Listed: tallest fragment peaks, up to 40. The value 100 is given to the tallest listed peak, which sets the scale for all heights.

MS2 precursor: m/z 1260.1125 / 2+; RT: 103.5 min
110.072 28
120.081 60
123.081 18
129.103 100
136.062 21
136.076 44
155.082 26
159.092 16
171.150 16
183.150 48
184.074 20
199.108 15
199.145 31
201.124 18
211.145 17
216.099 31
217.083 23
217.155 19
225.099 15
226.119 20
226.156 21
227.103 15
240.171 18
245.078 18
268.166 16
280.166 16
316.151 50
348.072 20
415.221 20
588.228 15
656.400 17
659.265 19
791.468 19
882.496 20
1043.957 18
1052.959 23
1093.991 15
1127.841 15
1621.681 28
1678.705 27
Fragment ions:
- 110.07: H immonium
- 120.08: F immonium
- 199.15: y(2)-H2O
- 216.10: b(2)
- 217.16: y(2)
- 268.17: internal GPI
- 316.15: internal SEV
- 415.22: internal SEVV
- 588.23: b(5)
- 659.27: b(6)
- 1043.96: b(19)-H2O++
- 1052.96: b(19)++
- 1093.99: b(20)-NH3++
- 1621.68: b(14)
- 1678.71: b(15)
Peptide matches:
1. NTDEQALEDHFSSFGPISEVVVV	very likely, 90%
Modifications: none; Theoretical neutral mass: 2518.1864 Da; Explained intensity: 40%; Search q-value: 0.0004; Protein: RNA-binding protein 3 (Rbm3, O89086); Protein's organism: Mus musculus; Precursor neutral mass: 2518.210 Da

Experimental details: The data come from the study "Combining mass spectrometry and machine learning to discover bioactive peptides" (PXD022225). Sample from Mus musculus. Recorded for this sample: material: brain; strain: C57BL/KS; genotype: Lepr db/+; health: lean control; time: age 15 weeks. Data were acquired on peptides that had not been treated with a protease. Which fragmentation method? HCD.